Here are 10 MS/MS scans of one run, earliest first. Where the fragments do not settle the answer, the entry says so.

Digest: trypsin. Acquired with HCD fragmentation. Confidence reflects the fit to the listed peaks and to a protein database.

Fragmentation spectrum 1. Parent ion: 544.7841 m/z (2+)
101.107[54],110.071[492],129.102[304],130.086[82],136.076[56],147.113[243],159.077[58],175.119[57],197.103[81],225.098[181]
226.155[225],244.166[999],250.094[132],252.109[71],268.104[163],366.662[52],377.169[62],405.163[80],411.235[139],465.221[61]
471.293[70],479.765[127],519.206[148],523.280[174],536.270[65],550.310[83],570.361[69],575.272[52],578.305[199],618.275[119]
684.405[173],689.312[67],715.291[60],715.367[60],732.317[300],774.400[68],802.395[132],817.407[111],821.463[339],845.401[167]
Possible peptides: not identified
Observed mass: 1087.554 Da

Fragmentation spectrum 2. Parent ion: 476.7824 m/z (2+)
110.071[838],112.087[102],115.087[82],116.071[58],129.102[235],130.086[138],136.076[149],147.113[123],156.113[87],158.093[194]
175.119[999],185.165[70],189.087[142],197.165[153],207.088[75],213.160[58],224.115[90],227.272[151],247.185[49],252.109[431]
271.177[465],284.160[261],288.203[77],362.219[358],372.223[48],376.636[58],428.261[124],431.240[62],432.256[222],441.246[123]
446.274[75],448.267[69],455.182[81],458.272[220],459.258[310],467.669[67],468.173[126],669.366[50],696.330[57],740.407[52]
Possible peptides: unknown
Observed mass: 951.550 Da

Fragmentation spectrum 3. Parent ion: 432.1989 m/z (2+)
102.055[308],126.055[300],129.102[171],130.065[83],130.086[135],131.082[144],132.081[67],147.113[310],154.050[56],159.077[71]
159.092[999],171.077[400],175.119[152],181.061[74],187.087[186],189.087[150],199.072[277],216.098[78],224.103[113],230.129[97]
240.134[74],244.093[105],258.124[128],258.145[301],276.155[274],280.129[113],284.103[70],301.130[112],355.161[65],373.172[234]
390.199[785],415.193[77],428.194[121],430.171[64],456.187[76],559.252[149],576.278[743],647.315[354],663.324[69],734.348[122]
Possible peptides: {"ESAWNEK": "confident, 98%"}
Observed mass: 862.383 Da
Assignments: {"102.055": "a1", "129.102": "y1-H2O", "130.086": "y1-NH3", "131.082": "SA-CO internal", "147.113": "y1", "159.077": "SA internal", "159.092": "imm(W)", "189.087": "a2", "199.072": "b2-H2O", "216.098": "NE-CO internal", "230.129": "AW-CO internal", "244.093": "NE internal", "258.124": "AW internal", "258.145": "y2-H2O", "276.155": "y2", "280.129": "y4-NH3 2+", "301.130": "WN internal", "373.172": "y3-NH3", "390.199": "y3", "430.171": "WNE internal", "456.187": "b4-H2O", "559.252": "y4-NH3", "576.278": "y4", "647.315": "y5", "734.348": "y6"}

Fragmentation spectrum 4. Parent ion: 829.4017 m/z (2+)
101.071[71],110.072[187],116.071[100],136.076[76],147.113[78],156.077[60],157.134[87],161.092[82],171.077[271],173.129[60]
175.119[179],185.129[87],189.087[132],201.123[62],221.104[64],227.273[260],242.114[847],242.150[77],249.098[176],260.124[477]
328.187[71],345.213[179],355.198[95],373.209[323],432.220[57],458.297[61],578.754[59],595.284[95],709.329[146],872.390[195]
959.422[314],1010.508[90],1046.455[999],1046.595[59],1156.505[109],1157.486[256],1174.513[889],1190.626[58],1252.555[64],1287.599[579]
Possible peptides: none found
Observed mass: 1656.789 Da

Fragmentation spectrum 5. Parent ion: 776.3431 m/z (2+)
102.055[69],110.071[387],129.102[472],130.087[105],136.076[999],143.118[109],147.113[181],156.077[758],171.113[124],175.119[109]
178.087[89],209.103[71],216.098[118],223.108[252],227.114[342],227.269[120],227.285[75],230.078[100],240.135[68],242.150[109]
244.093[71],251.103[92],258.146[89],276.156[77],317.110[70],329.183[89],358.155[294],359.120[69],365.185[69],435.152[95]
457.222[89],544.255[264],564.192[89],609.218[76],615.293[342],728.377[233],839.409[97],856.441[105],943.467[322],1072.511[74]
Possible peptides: not identified
Observed mass: 1550.672 Da

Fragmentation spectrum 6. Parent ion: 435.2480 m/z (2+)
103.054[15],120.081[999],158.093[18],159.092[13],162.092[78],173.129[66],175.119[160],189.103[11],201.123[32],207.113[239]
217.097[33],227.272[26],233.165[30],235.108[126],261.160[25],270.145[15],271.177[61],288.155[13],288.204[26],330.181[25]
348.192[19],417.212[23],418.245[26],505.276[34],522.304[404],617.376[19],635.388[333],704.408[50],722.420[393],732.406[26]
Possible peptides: {"FSISFIR": "likely, 75%", "FSISFLR": "unlikely, 10%", "other": "unlikely, 15%"}
Observed mass: 868.481 Da
Assignments for the first candidate: {"120.081": "imm(F)", "158.093": "y1-NH3", "173.129": "SI-CO internal", "175.119": "y1", "201.123": "SI internal", "207.113": "a2", "217.097": "b2-H2O", "233.165": "FI-CO internal", "235.108": "b2", "261.160": "FI internal", "270.145": "SIS-H2O internal", "271.177": "y2-NH3", "288.155": "SIS internal", "288.204": "y2", "330.181": "b3-H2O", "348.192": "b3", "417.212": "b4-H2O", "418.245": "y3-NH3", "505.276": "y4-NH3", "522.304": "y4", "617.376": "y5-H2O", "635.388": "y5", "704.408": "y6-H2O", "722.420": "y6"}

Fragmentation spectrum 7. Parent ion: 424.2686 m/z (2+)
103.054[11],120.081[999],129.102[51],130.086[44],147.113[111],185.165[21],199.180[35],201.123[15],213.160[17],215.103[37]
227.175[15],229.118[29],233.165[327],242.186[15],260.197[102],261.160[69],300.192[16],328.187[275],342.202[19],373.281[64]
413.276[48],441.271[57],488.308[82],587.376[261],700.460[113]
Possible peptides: no peptide assigned
Observed mass: 846.523 Da

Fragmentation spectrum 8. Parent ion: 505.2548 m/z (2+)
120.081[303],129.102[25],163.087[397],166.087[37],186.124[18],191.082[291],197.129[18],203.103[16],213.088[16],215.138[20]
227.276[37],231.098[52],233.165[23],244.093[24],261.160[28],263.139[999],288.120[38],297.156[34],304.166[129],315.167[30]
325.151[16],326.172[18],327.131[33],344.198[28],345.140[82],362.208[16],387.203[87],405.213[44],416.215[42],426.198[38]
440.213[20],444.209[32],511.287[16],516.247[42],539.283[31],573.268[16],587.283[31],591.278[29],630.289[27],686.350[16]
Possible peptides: {"QDTLFTER": "unlikely, 35%", "other": "likely, 65%"}
Observed mass: 1008.495 Da
Assignments: {"120.081": "imm(F)", "244.093": "b2", "304.166": "y2", "327.131": "b3-H2O", "344.198": "TLF-H2O internal", "345.140": "b3", "362.208": "TLF internal", "387.203": "y3-H2O", "405.213": "y3", "440.213": "b4-H2O", "587.283": "b5-H2O"}

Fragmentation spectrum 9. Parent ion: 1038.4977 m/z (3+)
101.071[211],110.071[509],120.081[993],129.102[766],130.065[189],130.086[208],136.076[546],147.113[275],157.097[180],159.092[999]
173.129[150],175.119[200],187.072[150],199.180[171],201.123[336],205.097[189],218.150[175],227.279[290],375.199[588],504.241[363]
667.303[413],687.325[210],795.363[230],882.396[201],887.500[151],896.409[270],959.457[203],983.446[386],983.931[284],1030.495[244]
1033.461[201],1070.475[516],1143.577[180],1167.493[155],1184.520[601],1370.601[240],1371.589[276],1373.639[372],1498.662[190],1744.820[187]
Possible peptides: unknown
Observed mass: 3112.471 Da
Some peaks fit a peptide that may have been co-isolated: FGSSISGSHVAIDDIEGAWNSSTQYEGGNK (3+), giving y1 147.113, b2 205.097, y4 375.199, y5 504.241, y6 667.303, y7 795.363, y8 896.409, b10 959.457, y9 983.446, b11 1030.495, y10 1070.475, b12 1143.577, y11 1184.520, y12 1370.601, b14 1373.639, y14 1498.662

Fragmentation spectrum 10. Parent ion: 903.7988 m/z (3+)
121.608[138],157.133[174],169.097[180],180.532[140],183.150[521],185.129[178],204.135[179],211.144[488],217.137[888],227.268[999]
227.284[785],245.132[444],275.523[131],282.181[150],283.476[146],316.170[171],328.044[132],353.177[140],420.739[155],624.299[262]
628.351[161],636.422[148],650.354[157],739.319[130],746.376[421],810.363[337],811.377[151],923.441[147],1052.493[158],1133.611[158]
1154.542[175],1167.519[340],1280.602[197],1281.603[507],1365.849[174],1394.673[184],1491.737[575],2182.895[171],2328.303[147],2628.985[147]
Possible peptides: no peptide assigned
Observed mass: 2708.375 Da
Some peaks fit a peptide that may have been co-isolated: MIAPILDEIADEYQGK (2+), giving y2 204.135, b2 245.132, b3 316.170, y5 624.299, y7 810.363, y8 923.441, y9 1052.493, y10 1167.519, y11 1280.602